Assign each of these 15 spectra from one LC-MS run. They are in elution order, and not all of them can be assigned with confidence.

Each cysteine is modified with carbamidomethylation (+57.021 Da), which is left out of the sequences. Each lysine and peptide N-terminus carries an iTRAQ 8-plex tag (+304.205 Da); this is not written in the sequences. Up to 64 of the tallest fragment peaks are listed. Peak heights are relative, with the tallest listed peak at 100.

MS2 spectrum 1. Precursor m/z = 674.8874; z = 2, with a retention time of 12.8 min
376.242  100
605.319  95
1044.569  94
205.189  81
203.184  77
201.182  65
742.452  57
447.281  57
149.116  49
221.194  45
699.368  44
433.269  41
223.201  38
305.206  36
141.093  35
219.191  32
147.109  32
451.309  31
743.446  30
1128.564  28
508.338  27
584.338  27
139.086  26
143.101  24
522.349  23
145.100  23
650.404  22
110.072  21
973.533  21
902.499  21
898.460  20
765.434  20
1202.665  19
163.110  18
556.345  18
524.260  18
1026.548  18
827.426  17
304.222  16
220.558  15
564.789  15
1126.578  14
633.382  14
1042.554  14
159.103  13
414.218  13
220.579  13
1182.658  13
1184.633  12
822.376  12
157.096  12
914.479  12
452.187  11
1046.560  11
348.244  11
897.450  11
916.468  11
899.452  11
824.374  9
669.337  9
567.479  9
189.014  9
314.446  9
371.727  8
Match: AAHDQAK
Confidence in the match: fairly confident
Labelled peaks: Imm-H 110.072; b1 376.242; b5(2+) 414.218; b2 447.281; y1 451.309; int. AHDQ 452.187; y2 522.349; a3 556.345; b3 584.338; y3-17 633.382; y3 650.404; b4 699.368; y4 765.434; b5 827.426; b6 898.460; y5 902.499; y6 973.533

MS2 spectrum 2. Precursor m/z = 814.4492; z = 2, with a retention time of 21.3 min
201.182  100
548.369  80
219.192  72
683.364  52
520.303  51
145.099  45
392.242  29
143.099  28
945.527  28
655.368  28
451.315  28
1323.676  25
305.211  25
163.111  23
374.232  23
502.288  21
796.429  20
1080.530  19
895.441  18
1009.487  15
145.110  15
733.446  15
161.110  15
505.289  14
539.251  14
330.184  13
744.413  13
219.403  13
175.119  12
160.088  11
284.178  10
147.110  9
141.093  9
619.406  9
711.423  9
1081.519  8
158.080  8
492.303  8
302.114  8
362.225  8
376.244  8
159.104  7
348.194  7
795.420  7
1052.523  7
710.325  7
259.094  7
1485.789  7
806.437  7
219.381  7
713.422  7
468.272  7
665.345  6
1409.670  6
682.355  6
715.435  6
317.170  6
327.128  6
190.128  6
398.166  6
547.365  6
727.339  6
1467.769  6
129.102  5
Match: SQYPDNAPK
Confidence in the match: confident
Labelled peaks: cleaved tag 305.211; int. PDN 327.128; b1 392.242; int. PDNA 398.166; y1 451.315; a2 492.303; b2-18 502.288; b2 520.303; y2 548.369; y3 619.406; a3 655.368; b3-18 665.345; b3 683.364; y4-18 715.435; y4 733.446; b5 895.441; y6 945.527; b6 1009.487; a7 1052.523; b7 1080.530

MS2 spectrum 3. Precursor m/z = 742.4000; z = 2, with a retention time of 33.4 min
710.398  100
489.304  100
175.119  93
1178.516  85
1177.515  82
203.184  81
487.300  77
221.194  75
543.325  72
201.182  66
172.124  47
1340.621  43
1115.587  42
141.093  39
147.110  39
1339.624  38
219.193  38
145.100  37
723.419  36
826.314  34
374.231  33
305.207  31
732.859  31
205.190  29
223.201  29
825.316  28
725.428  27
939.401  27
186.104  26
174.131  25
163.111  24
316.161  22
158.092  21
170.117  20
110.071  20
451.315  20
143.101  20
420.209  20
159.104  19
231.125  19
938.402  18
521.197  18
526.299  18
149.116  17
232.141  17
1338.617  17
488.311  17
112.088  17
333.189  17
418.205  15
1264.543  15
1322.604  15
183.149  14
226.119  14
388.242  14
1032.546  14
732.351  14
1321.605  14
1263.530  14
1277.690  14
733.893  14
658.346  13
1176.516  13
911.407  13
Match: M[+15.9949]QFVGISPER
Confidence in the match: fairly confident
Labelled peaks: Imm-R-17 112.088; y1-17 158.092; y1 175.119; y6 658.346; prec-64(2+) 710.398; prec-17(2+) 733.893; y9 1032.546

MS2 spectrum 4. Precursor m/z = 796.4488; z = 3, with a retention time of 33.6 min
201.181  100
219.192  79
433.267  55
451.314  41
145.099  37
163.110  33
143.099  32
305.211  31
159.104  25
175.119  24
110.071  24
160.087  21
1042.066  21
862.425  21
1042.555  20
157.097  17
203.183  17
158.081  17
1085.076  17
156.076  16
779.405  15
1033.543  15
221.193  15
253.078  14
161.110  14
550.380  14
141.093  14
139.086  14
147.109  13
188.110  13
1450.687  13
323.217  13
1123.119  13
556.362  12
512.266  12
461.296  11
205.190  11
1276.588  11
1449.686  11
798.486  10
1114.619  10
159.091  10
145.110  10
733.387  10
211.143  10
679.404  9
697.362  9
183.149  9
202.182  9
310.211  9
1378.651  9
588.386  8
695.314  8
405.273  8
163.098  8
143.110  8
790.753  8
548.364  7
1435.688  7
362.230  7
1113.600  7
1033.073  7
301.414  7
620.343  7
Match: QWNELGEDEKVK
Confidence in the match: confident
Labelled peaks: Imm-W 159.091; cleaved tag 305.211; a1 405.273; b1 433.267; y1 451.314; y2 550.380; y4(2+) 556.362; b3 733.387; b4 862.425; b8 1276.588

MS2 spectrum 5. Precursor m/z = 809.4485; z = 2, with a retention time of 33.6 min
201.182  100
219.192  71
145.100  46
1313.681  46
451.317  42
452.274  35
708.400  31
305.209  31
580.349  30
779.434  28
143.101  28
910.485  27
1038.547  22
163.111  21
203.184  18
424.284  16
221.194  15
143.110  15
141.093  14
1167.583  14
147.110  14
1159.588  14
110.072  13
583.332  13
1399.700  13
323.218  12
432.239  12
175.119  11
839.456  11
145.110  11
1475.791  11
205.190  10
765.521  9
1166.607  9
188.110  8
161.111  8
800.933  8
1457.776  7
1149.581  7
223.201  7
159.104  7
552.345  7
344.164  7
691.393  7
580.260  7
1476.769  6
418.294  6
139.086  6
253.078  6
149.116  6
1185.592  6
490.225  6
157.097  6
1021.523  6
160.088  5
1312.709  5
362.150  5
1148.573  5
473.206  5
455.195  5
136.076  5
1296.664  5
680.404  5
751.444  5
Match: FQQAMQEK
Confidence in the match: confident
Labelled peaks: a1 424.284; y1 451.317; b1 452.274; a2 552.345; b2 580.349; a3 680.404; y3-17 691.393; b3 708.400; a4 751.444; b4 779.434; prec-17(2+) 800.933; y4 839.456; b5 910.485; b6-17 1021.523; b6 1038.547; b7-18 1149.581; y7 1166.607; b7 1167.583

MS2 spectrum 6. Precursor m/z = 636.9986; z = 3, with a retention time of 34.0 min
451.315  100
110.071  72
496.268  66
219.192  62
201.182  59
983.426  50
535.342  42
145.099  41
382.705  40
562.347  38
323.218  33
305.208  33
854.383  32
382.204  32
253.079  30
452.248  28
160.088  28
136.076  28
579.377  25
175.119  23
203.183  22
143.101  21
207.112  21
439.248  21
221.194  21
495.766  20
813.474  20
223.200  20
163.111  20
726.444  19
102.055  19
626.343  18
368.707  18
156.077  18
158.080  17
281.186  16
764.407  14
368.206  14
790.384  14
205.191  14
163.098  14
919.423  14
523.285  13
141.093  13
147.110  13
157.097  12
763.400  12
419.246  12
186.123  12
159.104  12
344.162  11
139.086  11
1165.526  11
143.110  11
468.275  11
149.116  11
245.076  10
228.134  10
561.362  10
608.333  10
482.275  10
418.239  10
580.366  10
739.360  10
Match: M[+15.9949]ADTDELSFQK
Confidence in the match: confident
Labelled peaks: Imm-E 102.055; y1 451.315; b1 452.248; b2 523.285; y2-18 561.362; y2-17 562.347; y2 579.377; y3 726.444; b4 739.360; b5-64 790.384; y4 813.474; b5 854.383; b6-64 919.423; b6 983.426; b8-18 1165.526

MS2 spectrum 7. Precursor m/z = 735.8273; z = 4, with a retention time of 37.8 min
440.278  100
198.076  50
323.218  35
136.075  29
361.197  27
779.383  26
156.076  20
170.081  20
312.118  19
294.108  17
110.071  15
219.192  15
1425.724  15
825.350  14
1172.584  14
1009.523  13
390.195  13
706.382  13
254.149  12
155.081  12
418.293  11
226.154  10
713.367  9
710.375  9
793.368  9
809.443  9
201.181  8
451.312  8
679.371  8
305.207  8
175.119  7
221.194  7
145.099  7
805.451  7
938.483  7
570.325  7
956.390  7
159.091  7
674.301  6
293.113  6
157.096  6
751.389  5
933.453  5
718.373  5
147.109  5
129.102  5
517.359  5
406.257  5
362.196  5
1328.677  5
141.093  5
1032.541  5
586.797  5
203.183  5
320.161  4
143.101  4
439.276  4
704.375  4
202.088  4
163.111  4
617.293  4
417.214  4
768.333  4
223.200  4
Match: TWNVVQHEHACCGTMGYEDWR
Confidence in the match: fairly confident
Labelled peaks: Imm-H 110.071; Imm-Y 136.075; Imm-W 159.091; y1 175.119; y2 361.197; b1 406.257; b3 706.382; b9(2+) 718.373; y5 768.333; b4 805.451; y6 825.350; y7 956.390

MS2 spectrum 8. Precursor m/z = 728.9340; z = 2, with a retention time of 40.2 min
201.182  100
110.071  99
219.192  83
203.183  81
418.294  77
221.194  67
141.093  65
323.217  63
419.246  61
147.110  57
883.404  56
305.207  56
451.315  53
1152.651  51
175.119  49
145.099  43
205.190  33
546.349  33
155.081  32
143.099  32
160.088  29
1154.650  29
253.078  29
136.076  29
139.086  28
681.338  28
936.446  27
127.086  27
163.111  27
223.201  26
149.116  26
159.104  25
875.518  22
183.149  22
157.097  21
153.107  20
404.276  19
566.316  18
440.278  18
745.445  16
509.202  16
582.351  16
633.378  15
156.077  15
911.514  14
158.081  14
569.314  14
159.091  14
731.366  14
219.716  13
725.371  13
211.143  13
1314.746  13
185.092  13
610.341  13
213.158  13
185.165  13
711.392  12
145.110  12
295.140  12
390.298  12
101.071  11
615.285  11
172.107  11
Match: LQSLEMK
Confidence in the match: fairly confident
Labelled peaks: Imm-Q 101.071; cleaved tag 305.207; a1 390.298; b1 418.294; y1 451.315; b2 546.349; y2 582.351; b3 633.378; y3 711.392; b5 875.518; y5 911.514

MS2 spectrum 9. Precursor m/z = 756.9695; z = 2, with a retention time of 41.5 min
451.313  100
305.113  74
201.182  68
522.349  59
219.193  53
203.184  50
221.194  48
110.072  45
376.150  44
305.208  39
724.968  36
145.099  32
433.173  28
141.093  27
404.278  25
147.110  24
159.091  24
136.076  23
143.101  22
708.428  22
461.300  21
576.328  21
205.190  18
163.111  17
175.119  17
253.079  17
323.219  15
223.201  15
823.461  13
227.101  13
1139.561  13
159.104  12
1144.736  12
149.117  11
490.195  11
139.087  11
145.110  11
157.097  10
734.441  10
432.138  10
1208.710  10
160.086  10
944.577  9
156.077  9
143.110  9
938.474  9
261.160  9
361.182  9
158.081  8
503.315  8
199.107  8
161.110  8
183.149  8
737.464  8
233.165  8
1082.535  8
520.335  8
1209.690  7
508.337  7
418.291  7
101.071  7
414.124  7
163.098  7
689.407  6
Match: VGDIM[+15.9949]IIK
Confidence in the match: fairly confident
Labelled peaks: cleaved tag 305.208; b1 404.278; y1 451.313; b2 461.300; b3 576.328; b4 689.407; prec-64(2+) 724.968

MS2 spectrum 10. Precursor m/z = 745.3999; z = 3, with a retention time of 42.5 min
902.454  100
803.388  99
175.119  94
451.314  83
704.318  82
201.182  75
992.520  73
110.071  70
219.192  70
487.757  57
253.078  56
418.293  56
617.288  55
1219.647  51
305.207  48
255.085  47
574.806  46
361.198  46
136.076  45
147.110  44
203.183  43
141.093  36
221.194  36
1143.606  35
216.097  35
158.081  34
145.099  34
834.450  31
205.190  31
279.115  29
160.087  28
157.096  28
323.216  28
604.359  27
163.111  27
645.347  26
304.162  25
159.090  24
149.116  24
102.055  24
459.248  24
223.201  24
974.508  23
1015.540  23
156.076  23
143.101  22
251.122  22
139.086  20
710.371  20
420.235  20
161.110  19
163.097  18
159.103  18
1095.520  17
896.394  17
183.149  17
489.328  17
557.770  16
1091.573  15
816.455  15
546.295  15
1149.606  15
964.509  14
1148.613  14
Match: IADTETGVGAIVVSPSEER
Confidence in the match: confident
Labelled peaks: Imm-E 102.055; y1 175.119; y2 304.162; b1 418.293; b2 489.328; b3 604.359; y5 617.288; y6 704.318; y7 803.388; b5 834.450; y8 902.454; b7-18 974.508; b7 992.520; y9 1015.540; b8 1091.573; y11 1143.606; b9 1148.613; b10 1219.647

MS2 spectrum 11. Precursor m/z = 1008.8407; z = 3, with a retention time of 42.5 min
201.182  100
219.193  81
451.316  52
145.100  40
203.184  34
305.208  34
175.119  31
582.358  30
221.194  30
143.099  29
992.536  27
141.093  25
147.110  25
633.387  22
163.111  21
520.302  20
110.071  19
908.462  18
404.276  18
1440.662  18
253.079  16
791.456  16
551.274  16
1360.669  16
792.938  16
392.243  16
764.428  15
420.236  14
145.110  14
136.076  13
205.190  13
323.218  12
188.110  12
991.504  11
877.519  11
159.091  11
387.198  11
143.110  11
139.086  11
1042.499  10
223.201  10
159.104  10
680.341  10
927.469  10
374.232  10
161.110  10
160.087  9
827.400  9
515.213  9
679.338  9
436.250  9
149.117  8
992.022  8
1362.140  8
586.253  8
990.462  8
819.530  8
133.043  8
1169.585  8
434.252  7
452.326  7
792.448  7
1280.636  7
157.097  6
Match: SQIMLDCKPWDDETDMK
Confidence in the match: confident
Labelled peaks: Imm-C(cam) 133.043; Imm-W 159.091; b1 392.243; y1 451.316; b2 520.302; y2 582.358; b3 633.387; b4 764.428; b8(2+) 792.938; b5 877.519; y5 927.469; b11(2+) 992.022; b6 992.536; y6 1042.499; y9 1440.662

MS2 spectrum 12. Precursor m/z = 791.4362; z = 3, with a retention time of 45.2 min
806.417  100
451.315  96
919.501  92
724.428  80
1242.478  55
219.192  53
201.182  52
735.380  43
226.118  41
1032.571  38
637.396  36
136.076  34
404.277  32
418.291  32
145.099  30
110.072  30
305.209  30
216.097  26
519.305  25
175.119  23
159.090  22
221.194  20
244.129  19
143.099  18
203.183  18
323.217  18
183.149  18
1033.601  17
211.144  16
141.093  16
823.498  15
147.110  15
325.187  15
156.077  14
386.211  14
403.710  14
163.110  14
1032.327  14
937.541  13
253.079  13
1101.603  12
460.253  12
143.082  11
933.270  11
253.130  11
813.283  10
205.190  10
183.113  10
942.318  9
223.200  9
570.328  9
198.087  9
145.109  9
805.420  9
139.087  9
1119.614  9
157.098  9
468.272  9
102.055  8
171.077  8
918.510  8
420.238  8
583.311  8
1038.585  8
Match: VDTDAILSTNTNVSWK
Confidence in the match: confident
Labelled peaks: Imm-W 159.090; int. TN-18 198.087; int. TN 216.097; cleaved tag 305.209; b1 404.277; y1 451.315; b2 519.305; y2 637.396; y3 724.428; b4 735.380; b5 806.417; y4 823.498; b6 919.501; y5 937.541; b7 1032.571; y6 1038.585; b8-18 1101.603; b8 1119.614

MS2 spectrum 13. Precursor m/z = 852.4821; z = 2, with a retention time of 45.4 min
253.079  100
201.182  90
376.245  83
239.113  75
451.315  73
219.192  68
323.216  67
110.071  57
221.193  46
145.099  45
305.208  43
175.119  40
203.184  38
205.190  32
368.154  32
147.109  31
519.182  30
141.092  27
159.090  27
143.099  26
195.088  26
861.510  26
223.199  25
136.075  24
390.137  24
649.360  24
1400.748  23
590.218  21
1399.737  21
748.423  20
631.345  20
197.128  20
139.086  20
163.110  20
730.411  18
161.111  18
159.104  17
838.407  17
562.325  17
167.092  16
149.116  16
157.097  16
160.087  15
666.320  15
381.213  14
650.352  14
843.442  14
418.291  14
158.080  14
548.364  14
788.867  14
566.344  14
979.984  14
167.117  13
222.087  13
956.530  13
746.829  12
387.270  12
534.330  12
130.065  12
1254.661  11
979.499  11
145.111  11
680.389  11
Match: AWSVLYNDK
Confidence in the match: confident
Labelled peaks: Imm-Y 136.075; Imm-W 159.090; cleaved tag 305.208; b1 376.245; y1 451.315; a2 534.330; b2 562.325; y2 566.344; b3-18 631.345; b3 649.360; y3 680.389; b4-18 730.411; b4 748.423; y4 843.442; b5 861.510; y5 956.530

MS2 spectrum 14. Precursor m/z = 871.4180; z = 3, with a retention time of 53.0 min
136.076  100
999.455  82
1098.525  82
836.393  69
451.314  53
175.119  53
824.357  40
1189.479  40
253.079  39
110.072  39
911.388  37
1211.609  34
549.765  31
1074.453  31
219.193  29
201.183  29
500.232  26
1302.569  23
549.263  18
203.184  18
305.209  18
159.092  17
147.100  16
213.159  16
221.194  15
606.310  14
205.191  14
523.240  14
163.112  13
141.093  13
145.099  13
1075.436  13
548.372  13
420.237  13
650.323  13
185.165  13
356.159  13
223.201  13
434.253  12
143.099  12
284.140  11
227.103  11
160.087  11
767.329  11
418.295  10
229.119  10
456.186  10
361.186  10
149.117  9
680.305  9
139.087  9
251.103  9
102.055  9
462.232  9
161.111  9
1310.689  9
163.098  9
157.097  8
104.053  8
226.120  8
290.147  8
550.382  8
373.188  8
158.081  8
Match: ETDADYVLVLDYSGSMSTADR
Confidence in the match: confident
Labelled peaks: Imm-E 102.055; Imm-M 104.053; Imm-Y 136.076; y1 175.119; int. VL-28 185.165; int. VL 213.159; int. LD 229.119; int. YS 251.103; y2 290.147; y3 361.186; b1 434.253; y4 462.232; y5 549.263; b3 650.323; y6 680.305; y7 767.329; y8 824.357; b5 836.393; y9 911.388; b6 999.455; y10 1074.453; b7 1098.525; y11 1189.479; b8 1211.609; y12 1302.569; b9 1310.689

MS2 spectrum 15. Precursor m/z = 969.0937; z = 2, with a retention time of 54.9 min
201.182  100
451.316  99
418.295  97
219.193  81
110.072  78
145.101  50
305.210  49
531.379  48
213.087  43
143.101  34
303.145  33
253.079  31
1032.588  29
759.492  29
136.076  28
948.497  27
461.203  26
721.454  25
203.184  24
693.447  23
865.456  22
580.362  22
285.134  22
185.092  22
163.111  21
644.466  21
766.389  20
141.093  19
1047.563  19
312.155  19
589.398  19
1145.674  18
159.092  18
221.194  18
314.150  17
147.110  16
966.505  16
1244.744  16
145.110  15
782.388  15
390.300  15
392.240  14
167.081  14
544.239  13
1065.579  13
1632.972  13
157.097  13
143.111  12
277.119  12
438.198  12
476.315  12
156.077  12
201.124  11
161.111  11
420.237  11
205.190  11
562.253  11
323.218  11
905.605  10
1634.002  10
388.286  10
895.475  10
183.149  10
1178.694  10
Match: LLLDSADLVLEK
Confidence in the match: tentative
Not ruled out: LLLDSADIVLEK - tentative
Mass alone cannot separate the I and L versions.
Labelled peaks, assuming the first: a1 390.300; b1 418.295; y1 451.316; b2 531.379; y2 580.362; b3 644.466; y3 693.447; b4 759.492; y5 905.605; b7 1032.588; b8 1145.674; y8 1178.694; b9 1244.744

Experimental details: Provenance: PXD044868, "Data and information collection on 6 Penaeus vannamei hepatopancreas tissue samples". The sample was sourced from Penaeus vannamei. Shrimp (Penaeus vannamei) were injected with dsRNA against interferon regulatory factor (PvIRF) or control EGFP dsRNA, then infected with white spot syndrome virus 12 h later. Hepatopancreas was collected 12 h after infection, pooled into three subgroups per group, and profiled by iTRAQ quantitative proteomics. Sample details: material: hepatopancreas; treatment: white spot syndrome virus infection; time: 12 h post infection. Cleaved with trypsin. The experiment used Q Exactive HF as its mass spectrometer.